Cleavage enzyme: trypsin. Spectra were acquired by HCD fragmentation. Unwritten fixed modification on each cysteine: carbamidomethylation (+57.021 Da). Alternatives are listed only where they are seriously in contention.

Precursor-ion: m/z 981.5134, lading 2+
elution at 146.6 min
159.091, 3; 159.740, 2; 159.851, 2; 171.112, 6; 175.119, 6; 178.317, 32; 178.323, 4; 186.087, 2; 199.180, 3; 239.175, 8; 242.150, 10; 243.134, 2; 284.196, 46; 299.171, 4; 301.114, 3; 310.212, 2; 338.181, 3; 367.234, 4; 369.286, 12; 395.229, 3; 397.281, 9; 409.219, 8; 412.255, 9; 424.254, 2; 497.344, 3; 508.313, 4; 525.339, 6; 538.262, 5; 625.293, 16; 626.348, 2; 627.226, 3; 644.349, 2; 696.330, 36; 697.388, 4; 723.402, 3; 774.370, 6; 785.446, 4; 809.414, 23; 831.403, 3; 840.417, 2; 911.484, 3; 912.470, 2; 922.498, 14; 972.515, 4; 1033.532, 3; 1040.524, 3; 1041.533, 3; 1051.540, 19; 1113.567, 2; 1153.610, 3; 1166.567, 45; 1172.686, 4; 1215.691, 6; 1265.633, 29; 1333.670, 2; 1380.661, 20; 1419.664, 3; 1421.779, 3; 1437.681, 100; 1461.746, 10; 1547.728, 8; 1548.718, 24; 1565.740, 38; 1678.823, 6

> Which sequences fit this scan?
LGLLQGDVDELIASEAYR, probability 0.99

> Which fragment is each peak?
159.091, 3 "?"; 159.740, 2 "?"; 159.851, 2 "?"; 171.112, 6 "b2"; 175.119, 6 "y1"; 178.317, 32 "?"; 178.323, 4 "?"; 186.087, 2 "internal QG"; 199.180, 3 "?"; 239.175, 8 "?"; 242.150, 10 "internal LQ"; 243.134, 2 "internal EL"; 284.196, 46 "b3"; 299.171, 4 "internal LQG"; 301.114, 3 "internal QGD"; 310.212, 2 "?"; 338.181, 3 "y2"; 367.234, 4 "?"; 369.286, 12 "a4"; 395.229, 3 "?"; 397.281, 9 "b4"; 409.219, 8 "y3"; 412.255, 9 "internal GLLQ"; 424.254, 2 "?"; 497.344, 3 "a5"; 508.313, 4 "b5-NH3"; 525.339, 6 "b5"; 538.262, 5 "y4"; 625.293, 16 "y5"; 626.348, 2 "?"; 627.226, 3 "?"; 644.349, 2 "?"; 696.330, 36 "y6"; 697.388, 4 "b7"; 723.402, 3 "?"; 774.370, 6 "y14-H2O^2+"; 785.446, 4 "?"; 809.414, 23 "y7"; 831.403, 3 "y15-NH3^2+"; 840.417, 2 "?"; 911.484, 3 "b9"; 912.470, 2 "?"; 922.498, 14 "y8"; 972.515, 4 "prec-H2O^2+"; 1033.532, 3 "y9-H2O"; 1040.524, 3 "b10"; 1041.533, 3 "b10 iso1"; 1051.540, 19 "y9"; 1113.567, 2 "?"; 1153.610, 3 "b11"; 1166.567, 45 "y10"; 1172.686, 4 "?"; 1215.691, 6 "?"; 1265.633, 29 "y11"; 1333.670, 2 "?"; 1380.661, 20 "y12"; 1419.664, 3 "y13-H2O"; 1421.779, 3 "?"; 1437.681, 100 "y13"; 1461.746, 10 "?"; 1547.728, 8 "y14-H2O"; 1548.718, 24 "y14-NH3"; 1565.740, 38 "y14"; 1678.823, 6 "y15"

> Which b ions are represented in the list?
b2, b3, b4, b5, b7, b9, b10 and b11.